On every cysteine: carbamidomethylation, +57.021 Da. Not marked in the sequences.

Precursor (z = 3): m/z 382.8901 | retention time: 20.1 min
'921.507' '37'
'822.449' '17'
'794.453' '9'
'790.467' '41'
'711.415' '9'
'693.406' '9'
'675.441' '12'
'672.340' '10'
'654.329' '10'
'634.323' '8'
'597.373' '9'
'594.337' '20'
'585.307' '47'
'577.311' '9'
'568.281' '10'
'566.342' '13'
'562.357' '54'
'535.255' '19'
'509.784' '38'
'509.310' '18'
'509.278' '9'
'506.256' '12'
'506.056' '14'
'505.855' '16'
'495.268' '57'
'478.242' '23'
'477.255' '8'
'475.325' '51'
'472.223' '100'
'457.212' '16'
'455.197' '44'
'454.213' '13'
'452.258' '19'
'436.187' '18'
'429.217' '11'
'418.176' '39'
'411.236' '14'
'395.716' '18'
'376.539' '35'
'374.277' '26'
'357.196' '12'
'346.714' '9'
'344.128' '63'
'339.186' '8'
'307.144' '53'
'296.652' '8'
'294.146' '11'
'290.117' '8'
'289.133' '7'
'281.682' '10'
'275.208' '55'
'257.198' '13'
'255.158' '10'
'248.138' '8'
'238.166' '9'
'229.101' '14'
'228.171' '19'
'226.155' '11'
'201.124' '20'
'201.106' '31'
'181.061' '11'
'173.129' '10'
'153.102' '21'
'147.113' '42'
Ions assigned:
- b4, 472.22
- internal PMD, 344.13
- y2, 275.21
- y5, 562.36
- y4, 475.33
- b5, 585.31
- b4-NH3, 455.20
- y1, 147.11
- y7, 790.47
- y9 2+, 509.78
- y8, 921.51
- internal PM-CO, 201.11
- y3, 374.28
- internal LS, 201.12
- internal VK, 228.17
- internal PMDL, 457.21
- internal PM, 229.10
- y2-H2O, 257.20
- b4-H2O, 454.21
- b3, 357.20
- y6, 675.44
- b2, 226.16
- internal LS-CO, 173.13
- b6-H2O, 654.33
- y5 2+, 281.68
- b5-NH3, 568.28
- b6, 672.34
- y4 2+, 238.17
- b3-H2O, 339.19
Top hit: KPMDLSTVKK (99%)
PTMs: none
Theoretical neutral mass: 1145.6478 Da
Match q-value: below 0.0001
Measured neutral mass: 1145.648 Da

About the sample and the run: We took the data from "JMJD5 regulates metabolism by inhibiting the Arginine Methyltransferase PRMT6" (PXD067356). Species in the dataset: Homo sapiens and Mus musculus. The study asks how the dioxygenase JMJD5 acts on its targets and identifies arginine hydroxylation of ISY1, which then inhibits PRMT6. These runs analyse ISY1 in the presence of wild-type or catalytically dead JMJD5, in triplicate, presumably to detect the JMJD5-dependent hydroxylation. Experimental condition: genotype: JMJD5 catalytically dead mutant. enzyme=trypsin. Instrument: Orbitrap Fusion Lumos (fragmentation by HCD).